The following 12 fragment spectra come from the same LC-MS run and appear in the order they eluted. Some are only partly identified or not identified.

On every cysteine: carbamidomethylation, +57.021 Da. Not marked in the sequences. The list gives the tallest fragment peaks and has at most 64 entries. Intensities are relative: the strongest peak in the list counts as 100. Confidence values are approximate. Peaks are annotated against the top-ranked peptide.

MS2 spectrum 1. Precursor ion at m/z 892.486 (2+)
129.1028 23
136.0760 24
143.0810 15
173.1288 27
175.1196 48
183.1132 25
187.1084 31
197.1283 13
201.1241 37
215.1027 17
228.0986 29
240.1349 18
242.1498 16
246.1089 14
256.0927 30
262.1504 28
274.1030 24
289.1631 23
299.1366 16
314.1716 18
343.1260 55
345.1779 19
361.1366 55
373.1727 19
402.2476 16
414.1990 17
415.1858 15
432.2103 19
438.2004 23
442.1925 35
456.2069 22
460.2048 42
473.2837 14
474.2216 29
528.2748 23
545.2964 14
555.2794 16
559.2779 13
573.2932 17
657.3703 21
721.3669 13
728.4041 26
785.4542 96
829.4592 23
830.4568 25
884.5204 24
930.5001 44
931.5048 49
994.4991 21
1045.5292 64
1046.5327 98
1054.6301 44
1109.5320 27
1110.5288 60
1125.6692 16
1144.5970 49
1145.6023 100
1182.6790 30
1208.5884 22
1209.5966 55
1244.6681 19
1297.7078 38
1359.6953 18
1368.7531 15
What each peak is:
mz,ion
175.1196,y1 +R
262.1504,y2 +S
785.4542,y7
884.5204,y8 +V
1054.6301,y10 +GL
1125.6692,y11 +A
1182.6790,y12 +G
1297.7078,y13 +N[+0.9840]
1368.7531,y14 +A
728.4041,y15^2 +S
143.0810,b2 +AA
242.1498,b3 +V
228.0986,internal SSA-18
246.1089,internal SSA
256.0927,internal SAN[+0.9840]-18
274.1030,internal SAN[+0.9840]
345.1779,internal AVSS
361.1366,internal SSAN[+0.9840]
What it could be:
  AAVSSAN[+0.9840]GAGLVPVVVESR: 99%
PTMs: deamidation on N7
Monoisotopic mass: 1782.9476 Da
Matched intensity: 29%
Backbone bonds with an ion: 12 of 18
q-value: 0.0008

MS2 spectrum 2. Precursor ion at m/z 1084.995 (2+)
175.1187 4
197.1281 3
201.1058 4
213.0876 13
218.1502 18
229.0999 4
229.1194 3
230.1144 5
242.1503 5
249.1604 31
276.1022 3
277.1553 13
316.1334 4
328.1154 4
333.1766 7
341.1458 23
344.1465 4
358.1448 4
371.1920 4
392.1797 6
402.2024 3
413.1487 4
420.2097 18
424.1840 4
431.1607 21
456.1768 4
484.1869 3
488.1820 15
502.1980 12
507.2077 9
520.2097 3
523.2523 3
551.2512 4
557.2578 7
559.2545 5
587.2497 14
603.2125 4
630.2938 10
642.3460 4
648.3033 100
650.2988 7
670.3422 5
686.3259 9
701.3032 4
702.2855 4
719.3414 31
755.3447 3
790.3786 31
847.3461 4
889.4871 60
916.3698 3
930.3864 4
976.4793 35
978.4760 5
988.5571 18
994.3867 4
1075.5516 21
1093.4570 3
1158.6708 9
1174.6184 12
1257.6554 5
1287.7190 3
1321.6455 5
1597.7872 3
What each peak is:
mz,ion
218.1502,y2 +AK
333.1766,y3 +D
420.2097,y4 +S
551.2512,y5 +M
648.3033,y6 +P
719.3414,y7 +A
790.3786,y8 +A
976.4793,y10 +SV
1075.5516,y11 +V
1174.6184,y12 +V
1321.6455,y13 +M[+15.9949]
277.1553,b2 +YL
392.1797,b3 +D
507.2077,b4 +D
847.3461,b7 +PDQ
994.3867,b8 +M[+15.9949]
1093.4570,b9 +V
402.2024,y4-18
630.2938,y6-18
1257.6554,y13-64
1597.7872,y16-64
930.3864,b8-64
249.1604,a2
201.1058,internal PM-28
213.0876,internal DP
229.0999,internal PM
229.1194,internal LD
242.1503,internal VAA
276.1022,internal QM[+15.9949]
316.1334,internal PMS
328.1154,internal DDP
341.1458,internal PDQ
344.1465,internal LDD
431.1607,internal PMSD
456.1768,internal DPDQ
488.1820,internal PDQM[+15.9949]
502.1980,internal PMSDA
587.2497,internal PDQM[+15.9949]V
What it could be:
  YLDDPDQM[+15.9949]VVSVAAPMSDAK selected as M+1: 90%
PTMs: oxidation on M8
Monoisotopic mass: 2166.9813 Da
Matched intensity: 73%
Backbone bonds with an ion: 14 of 19
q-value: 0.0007

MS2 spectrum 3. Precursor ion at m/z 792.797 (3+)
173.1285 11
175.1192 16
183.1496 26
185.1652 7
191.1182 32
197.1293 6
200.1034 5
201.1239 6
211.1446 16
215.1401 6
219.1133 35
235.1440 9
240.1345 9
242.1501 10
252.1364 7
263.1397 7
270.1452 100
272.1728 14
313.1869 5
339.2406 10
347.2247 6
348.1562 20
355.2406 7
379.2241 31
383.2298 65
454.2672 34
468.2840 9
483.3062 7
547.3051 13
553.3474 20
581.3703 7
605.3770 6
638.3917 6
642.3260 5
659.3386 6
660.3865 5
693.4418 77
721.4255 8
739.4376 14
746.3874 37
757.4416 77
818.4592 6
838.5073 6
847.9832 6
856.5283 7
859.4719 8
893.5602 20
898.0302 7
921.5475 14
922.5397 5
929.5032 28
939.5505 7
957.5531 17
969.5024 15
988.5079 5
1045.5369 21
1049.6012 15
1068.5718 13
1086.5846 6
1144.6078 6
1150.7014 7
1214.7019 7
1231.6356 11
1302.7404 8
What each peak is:
mz,ion
175.1192,y1 +R
272.1728,y2 +P
547.3051,y4 +KM[+15.9949]
660.3865,y5 +I
757.4416,y6 +P
379.2241,y6^2
957.5531,y8 +TV
1214.7019,y11 +GTV
898.0302,y16^2
270.1452,b2 +[+27.9949]-IQ
383.2298,b3 +L
454.2672,b4 +A
1049.6012,b9
483.3062,y4-64
693.4418,y6-64
347.2247,y6-64^2
893.5602,y8-64
939.5505,y8-18
1150.7014,y11-64
252.1364,b2-18
1302.7404,b12-18
242.1501,a2
173.1285,internal TV-28
183.1496,internal PI-28
197.1293,internal VP
200.1034,internal AQ
201.1239,internal TV
211.1446,internal PI
313.1869,internal QLA
339.2406,internal PIK
468.2840,internal PIKE
581.3703,internal PIKEL
638.3917,internal PIKELG
What it could be:
  [+27.9949]-IQLAQPIKELGTVTVPIKM[+15.9949]PR: 90%
PTMs: formylation on the N-terminus and oxidation on M19
Monoisotopic mass: 2375.3610 Da
Matched intensity: 63%
Backbone bonds with an ion: 12 of 20
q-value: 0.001

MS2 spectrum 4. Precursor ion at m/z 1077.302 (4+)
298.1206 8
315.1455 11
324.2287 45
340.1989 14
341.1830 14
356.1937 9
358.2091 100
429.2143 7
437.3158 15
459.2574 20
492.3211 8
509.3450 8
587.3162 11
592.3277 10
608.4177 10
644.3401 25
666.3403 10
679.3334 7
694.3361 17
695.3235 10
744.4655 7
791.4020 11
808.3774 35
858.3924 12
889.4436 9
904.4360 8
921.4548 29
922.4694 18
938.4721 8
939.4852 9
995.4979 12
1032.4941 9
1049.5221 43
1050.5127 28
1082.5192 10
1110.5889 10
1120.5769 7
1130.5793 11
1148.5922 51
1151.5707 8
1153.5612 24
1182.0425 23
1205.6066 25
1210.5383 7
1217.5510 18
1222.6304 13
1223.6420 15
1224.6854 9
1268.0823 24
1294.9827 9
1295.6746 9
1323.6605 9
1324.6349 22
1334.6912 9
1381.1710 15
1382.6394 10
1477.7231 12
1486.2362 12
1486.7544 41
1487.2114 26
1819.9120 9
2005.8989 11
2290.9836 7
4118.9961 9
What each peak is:
mz,ion
358.2091,y3 +PNK
459.2574,y4 +T
587.3162,y6 +GA
644.3401,y7 +G
791.4020,y8 +F
938.4721,y9 +F
995.4979,y10 +G
1082.5192,y11 +S
1153.5612,y12 +A
1182.0425,y22^2
1217.5510,y23^2 +A
1268.0823,y24^2 +T
1324.6349,y25^2 +L
1381.1710,y26^2 +L
1486.2362,y28^2 +PL
429.2143,b3 +LEW
694.3361,b5 +QH
808.3774,b6 +N
921.4548,b7 +I
1049.5221,b8 +Q
1148.5922,b9 +V
1205.6066,b10 +G
340.1989,y3-18
341.1830,y3-17
1477.7231,y28-17^2
904.4360,b7-17
1032.4941,b8-17
1130.5793,b9-18
666.3403,a5
315.1455,internal WQ
324.2287,internal PLL
356.1937,internal NIQ
437.3158,internal PLLL
What it could be:
  LEWQHNIQVGKPLLLTAGYQFREEQGDASGFFGGATPNK selected as M+2: 99%
PTMs: none
Monoisotopic mass: 4303.1451 Da
Matched intensity: 66%
Backbone bonds with an ion: 22 of 38
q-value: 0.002

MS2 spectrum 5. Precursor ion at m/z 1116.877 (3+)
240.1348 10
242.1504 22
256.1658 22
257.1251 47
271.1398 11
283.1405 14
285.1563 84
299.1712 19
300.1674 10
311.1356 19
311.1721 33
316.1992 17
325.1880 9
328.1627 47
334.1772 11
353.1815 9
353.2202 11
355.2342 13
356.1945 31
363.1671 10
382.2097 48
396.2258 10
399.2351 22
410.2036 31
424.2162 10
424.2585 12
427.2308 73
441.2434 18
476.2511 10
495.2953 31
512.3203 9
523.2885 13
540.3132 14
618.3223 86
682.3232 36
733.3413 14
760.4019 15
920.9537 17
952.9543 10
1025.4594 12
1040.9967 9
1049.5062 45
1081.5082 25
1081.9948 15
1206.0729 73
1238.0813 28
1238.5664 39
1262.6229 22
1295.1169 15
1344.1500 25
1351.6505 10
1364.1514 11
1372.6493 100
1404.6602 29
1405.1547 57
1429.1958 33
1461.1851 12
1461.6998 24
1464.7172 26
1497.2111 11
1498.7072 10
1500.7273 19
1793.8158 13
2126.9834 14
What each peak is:
mz,ion
682.3232,y6
952.9543,y15^2
1081.9948,y17^2 +Q[+0.9840]E
1238.5664,y20^2 +PTD
1295.1169,y21^2 +I
1405.1547,y23^2 +GY
1461.6998,y24^2 +I
1497.2111,y25^2 +A
285.1563,b3 +VGQ
356.1945,b4 +A
427.2308,b5 +A
540.3132,b6 +I
760.4019,b8 +GY
618.3223,y6-64
1025.4594,y9-64
1351.6505,y12-64
920.9537,y15-64^2
410.2036,b5-17
523.2885,b6-17
399.2351,a5
512.3203,a6
242.1504,internal AIG
256.1658,internal AAI
257.1251,internal GQA
271.1398,internal QAA
328.1627,internal GQAA
334.1772,internal IGY
What it could be:
  VGQAAIGYIPTDQ[+0.9840]EWRFVNIYEDTATSM[+15.9949]R: 60%
  VGQAAIGYIPTDQEWRFVN[+0.9840]IYEDTATSM[+15.9949]R: 25%

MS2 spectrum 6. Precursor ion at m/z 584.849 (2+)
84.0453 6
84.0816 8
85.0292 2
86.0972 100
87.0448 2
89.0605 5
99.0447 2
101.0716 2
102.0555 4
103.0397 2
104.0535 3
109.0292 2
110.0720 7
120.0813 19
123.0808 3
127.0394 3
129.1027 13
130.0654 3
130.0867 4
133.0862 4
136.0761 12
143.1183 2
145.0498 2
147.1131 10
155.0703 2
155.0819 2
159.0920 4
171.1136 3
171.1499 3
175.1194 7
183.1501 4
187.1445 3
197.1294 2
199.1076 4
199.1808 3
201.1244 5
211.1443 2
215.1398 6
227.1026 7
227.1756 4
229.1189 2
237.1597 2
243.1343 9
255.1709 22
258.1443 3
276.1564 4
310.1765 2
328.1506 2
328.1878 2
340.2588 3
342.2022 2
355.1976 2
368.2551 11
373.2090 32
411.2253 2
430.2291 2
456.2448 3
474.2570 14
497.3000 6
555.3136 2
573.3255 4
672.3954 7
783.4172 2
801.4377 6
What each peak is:
mz,ion
147.1131,y1 +K
276.1564,y2 +E
373.2090,y3 +P
474.2570,y4 +T
573.3255,y5 +V
672.3954,y6 +V
801.4377,y7 +E
255.1709,b2 +[+27.9949]-IL
368.2551,b3 +L
497.3000,b4 +E
129.1027,y1-18
130.0867,y1-17
258.1443,y2-18
355.1976,y3-18
456.2448,y4-18
555.3136,y5-18
328.1878,y6-17^2
237.1597,b2-18
227.1756,a2
340.2588,a3
171.1136,internal TP-28
199.1076,internal TP
201.1244,internal VT
215.1398,internal LE-28
227.1026,internal PE
229.1189,internal EV
243.1343,internal LE
328.1506,internal TPE
342.2022,internal LEV
84.0453,immonium E-18
84.0816,immonium K-17
86.0972,immonium L/I
102.0555,immonium E
What it could be:
  [+27.9949]-ILLEVVTPEK: 90%
PTMs: formylation on the N-terminus
Monoisotopic mass: 1167.6751 Da
Matched intensity: 73%
Backbone bonds with an ion: 8 of 9
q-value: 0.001

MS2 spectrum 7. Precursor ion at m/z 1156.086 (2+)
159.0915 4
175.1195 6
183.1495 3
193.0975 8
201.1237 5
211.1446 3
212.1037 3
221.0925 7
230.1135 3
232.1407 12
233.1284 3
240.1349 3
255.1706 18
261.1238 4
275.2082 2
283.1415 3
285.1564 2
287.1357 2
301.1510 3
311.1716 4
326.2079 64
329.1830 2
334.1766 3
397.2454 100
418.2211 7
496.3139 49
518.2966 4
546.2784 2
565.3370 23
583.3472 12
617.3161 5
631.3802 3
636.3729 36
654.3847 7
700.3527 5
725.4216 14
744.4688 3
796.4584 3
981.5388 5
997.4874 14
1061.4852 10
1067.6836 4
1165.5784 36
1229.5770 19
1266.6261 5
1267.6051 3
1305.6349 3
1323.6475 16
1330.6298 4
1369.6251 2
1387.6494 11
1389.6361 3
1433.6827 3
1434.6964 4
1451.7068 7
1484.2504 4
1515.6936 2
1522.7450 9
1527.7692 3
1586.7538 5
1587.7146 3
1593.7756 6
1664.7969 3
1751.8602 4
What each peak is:
mz,ion
175.1195,y1 +R
232.1407,y2 +G
418.2211,y3 +W
546.2784,y4 +Q
617.3161,y5 +A
1061.4852,y9
1229.5770,y11 +PA
1330.6298,y12 +T
1387.6494,y13 +G
1515.6936,y14 +Q
1586.7538,y15 +A
255.1706,b2 +[+27.9949]-II
326.2079,b3 +A
397.2454,b4 +A
496.3139,b5 +V
583.3472,b6 +S
654.3847,b7 +A
725.4216,b8 +A
796.4584,b9 +A
981.5388,b11 +QG
700.3527,y6-64
997.4874,y9-64
1165.5784,y11-64
1266.6261,y12-64
1323.6475,y13-64
1369.6251,y13-18
1451.7068,y14-64
1522.7450,y15-64
1593.7756,y16-64
1751.8602,y18-64
565.3370,b6-18
636.3729,b7-18
212.1037,internal SAA-18
230.1135,internal SAA
240.1349,internal APA
287.1357,internal QGT
301.1510,internal SAAA
329.1830,internal AAVS
159.0915,immonium W
What it could be:
  [+27.9949]-IIAAVSAAAQGTPAPAEM[+15.9949]AQWGR: 90%
PTMs: formylation on the N-terminus and oxidation on M18
Monoisotopic mass: 2310.1427 Da
Matched intensity: 86%
Backbone bonds with an ion: 17 of 22
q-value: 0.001

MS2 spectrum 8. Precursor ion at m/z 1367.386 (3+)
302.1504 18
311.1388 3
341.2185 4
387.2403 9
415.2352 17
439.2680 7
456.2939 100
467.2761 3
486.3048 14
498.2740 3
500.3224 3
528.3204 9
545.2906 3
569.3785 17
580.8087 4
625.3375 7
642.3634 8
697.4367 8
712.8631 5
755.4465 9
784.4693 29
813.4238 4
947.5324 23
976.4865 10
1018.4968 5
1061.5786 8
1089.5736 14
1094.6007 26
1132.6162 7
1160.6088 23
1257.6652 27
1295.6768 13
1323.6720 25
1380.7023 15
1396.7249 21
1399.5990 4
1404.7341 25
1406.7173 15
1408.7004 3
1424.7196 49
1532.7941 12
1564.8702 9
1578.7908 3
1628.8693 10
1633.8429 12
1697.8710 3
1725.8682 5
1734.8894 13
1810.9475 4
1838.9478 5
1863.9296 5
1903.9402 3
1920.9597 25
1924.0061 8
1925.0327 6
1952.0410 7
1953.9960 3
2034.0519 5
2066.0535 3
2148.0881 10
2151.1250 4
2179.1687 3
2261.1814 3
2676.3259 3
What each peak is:
mz,ion
456.2939,y4
569.3785,y5 +I
697.4367,y6 +Q
784.4693,y7 +S
947.5324,y8 +Y
1094.6007,y9 +F
1257.6652,y10 +Y
1404.7341,y11 +F
1532.7941,y12 +Q
1633.8429,y13 +T
1734.8894,y14 +T
1863.9296,y15 +E
1920.9597,y16 +G
2034.0519,y17 +L
2148.0881,y18 +N
2261.1814,y19 +I
467.2761,b4
625.3375,b6 +TG
813.4238,b8 +ST
976.4865,b9 +Y
1089.5736,b10 +L
545.2906,b10^2
1160.6088,b11 +A
580.8087,b11^2
1323.6720,b12 +Y
1424.7196,b13 +T
712.8631,b13^2
1578.7908,b15 +PG
1725.8682,b16 +F
1838.9478,b17 +L
1952.0410,b18 +I
2179.1687,b20 +NL
439.2680,y4-17
1903.9402,y16-17
1406.7173,b13-18
1953.9960,b35-18^2
1061.5786,a10
1132.6162,a11
1295.6768,a12
1396.7249,a13
1697.8710,a16
1810.9475,a17
302.1504,internal PGF
311.1388,internal FY
341.2185,internal LIN
415.2352,internal PGFL
528.3204,internal PGFLI
642.3634,internal PGFLIN
What it could be:
  RVPNTGSTYLAYTPGFLINLGETTQFYFYSQIPIAR selected as M+1: 90%
PTMs: none
Monoisotopic mass: 4098.0891 Da
Matched intensity: 86%
Backbone bonds with an ion: 26 of 35
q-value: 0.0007

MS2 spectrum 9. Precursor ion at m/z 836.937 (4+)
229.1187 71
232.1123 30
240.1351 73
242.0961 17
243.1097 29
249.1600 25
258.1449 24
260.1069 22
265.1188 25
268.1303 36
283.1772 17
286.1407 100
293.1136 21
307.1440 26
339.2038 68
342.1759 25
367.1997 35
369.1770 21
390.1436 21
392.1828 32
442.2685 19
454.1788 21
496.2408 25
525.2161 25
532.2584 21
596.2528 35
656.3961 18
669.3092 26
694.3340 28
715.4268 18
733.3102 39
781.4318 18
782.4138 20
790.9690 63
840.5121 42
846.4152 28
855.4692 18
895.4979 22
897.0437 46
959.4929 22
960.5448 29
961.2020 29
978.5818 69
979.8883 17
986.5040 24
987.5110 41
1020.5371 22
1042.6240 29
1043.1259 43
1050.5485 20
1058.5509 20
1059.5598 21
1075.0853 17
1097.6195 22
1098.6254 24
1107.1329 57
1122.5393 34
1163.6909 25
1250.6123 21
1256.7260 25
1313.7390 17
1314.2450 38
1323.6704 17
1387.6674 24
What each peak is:
mz,ion
307.1440,y2 +CK
454.1788,y3 +M[+15.9949]
525.2161,y4 +A
596.2528,y5 +A
733.3102,y6 +H
959.4929,y8 +LL
1122.5393,y9 +Y
1250.6123,y10 +Q
1387.6674,y11 +H
694.3340,y11^2
496.2408,y12^3 +V
986.5040,y17^2
1050.5485,y18^2 +K
286.1407,b3 +EGV
532.2584,y5-64
1058.5509,y9-64
1323.6704,y11-64
268.1303,b3-18
367.1997,b4-18
258.1449,a3
342.1759,internal NQV
392.1828,internal VEY
442.2685,internal LKAE
1059.5598,y9-64 iso1
What it could be:
  EGVVEYLNQVLKAELTAVHQYLLHAAM[+15.9949]CK selected as M+1: 75%
  EGVVEYLN[+0.9840]QVLKAELTAVHQYLLHAAM[+15.9949]CK: 10%
Deamidation and a 13C precursor both add about 1 Da.

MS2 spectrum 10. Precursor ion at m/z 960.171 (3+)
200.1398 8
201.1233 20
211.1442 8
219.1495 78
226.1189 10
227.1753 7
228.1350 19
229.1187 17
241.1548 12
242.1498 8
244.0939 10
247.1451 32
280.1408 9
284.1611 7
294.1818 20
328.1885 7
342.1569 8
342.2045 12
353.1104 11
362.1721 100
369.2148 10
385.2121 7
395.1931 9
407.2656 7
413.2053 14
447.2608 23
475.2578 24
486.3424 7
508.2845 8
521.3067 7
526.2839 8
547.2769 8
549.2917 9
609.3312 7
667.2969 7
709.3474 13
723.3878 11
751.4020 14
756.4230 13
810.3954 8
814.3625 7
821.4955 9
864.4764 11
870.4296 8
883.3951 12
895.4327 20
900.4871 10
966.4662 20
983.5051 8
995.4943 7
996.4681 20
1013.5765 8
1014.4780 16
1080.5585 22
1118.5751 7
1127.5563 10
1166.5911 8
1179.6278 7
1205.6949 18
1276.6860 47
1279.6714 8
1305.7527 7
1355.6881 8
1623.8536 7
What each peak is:
mz,ion
294.1818,y2 +FK
821.4955,y7
1205.6949,y11
280.1408,b3 +AAH
709.3474,b8
810.3954,b9 +T
996.4681,b11 +GE
What it could be:
  AAHAGMGITGEEFDALVGDLVATLNKFK selected as M+3: 90%
PTMs: none
Monoisotopic mass: 2874.4586 Da
Matched intensity: 11%
Backbone bonds with an ion: 7 of 27
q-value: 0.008

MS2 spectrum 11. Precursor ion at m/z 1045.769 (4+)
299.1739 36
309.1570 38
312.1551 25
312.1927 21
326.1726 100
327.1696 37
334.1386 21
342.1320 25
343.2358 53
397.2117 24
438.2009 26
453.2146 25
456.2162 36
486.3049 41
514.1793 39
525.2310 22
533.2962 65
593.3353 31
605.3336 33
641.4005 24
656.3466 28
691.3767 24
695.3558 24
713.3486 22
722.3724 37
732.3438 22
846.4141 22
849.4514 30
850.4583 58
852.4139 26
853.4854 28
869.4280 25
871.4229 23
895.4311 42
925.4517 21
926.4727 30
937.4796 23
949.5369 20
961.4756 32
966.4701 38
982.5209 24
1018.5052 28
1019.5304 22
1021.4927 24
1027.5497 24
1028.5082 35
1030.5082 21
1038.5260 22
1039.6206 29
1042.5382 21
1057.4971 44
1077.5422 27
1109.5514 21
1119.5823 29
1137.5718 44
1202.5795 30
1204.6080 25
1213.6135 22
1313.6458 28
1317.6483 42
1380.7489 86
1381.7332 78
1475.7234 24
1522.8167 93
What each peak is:
mz,ion
343.2358,y3 +VPK
641.4005,y6 +NAL
1039.6206,y10
1380.7489,y13 +PDE
1018.5052,y18^2
853.4854,b8
982.5209,b9 +E
1317.6483,b12 +FGM
966.4701,y17-17^2
1038.5260,y19-17^2
What it could be:
  LFPIDPAVEFGMPQTESAVGGSYLYEPDEGDLLNALVPK selected as M+1: 45%
  LFPIDPAVEFGMPQ[+0.9840]TESAVGGSYLYEPDEGDLLNALVPK: 15%
Deamidation and a 13C precursor both add about 1 Da.

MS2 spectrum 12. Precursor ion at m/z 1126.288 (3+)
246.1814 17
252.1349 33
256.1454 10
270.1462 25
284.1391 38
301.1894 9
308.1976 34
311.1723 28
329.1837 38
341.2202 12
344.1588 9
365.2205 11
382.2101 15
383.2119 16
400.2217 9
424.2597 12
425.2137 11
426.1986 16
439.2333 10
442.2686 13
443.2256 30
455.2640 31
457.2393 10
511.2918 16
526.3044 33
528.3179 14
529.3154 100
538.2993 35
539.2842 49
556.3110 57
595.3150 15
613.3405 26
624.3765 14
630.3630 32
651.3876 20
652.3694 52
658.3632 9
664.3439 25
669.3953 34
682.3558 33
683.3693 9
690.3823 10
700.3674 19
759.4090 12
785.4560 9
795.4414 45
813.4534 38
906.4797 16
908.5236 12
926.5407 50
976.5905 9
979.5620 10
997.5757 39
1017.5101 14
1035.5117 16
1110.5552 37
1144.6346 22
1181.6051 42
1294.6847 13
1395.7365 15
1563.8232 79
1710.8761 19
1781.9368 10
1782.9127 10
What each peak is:
mz,ion
246.1814,y2 +VK
529.3154,y4 +PW
630.3630,y5 +T
759.4090,y6 +E
906.4797,y7 +F
1110.5552,y9 +GF
1181.6051,y10 +A
1294.6847,y11 +I
1395.7365,y12 +T
1563.8232,y14 +PA
1710.8761,y15 +F
1781.9368,y16 +A
329.1837,b3 +INT
400.2217,b4 +A
457.2393,b5 +G
556.3110,b6 +V
669.3953,b7 +I
976.5905,b10 +PPI
613.3405,y5-17
311.1723,b3-18
382.2101,b4-18
439.2333,b5-18
538.2993,b6-18
539.2842,b6-17
651.3876,b7-18
652.3694,b7-17
301.1894,a3
528.3179,a6
252.1349,internal PAT-18
256.1454,internal PW-28
270.1462,internal PAT
284.1391,internal PW
308.1976,internal IPP
341.2202,internal AGVI
344.1588,internal NTAG
383.2119,internal PWV
455.2640,internal PPIF
511.2918,internal PATIAG
526.3044,internal PPIFA
What it could be:
  INTAGVIPPIFASSIIAFPATIAGFFETPWVK selected as M+1: 99%
PTMs: none
Monoisotopic mass: 3374.8319 Da
Matched intensity: 68%
Backbone bonds with an ion: 18 of 31
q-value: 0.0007

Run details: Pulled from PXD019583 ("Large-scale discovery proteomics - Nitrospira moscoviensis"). This one is from Nitrospira moscoviensis. Sample conditions: strain: M-1; genome: NZ_CP011801.1; material: cells; medium: NOB mineral salts medium with nitrite; setting: membrane bioreactor, steady state; extract: membrane protein fraction (DDM solubilised). Digestion: trypsin. The instrument was Q Exactive.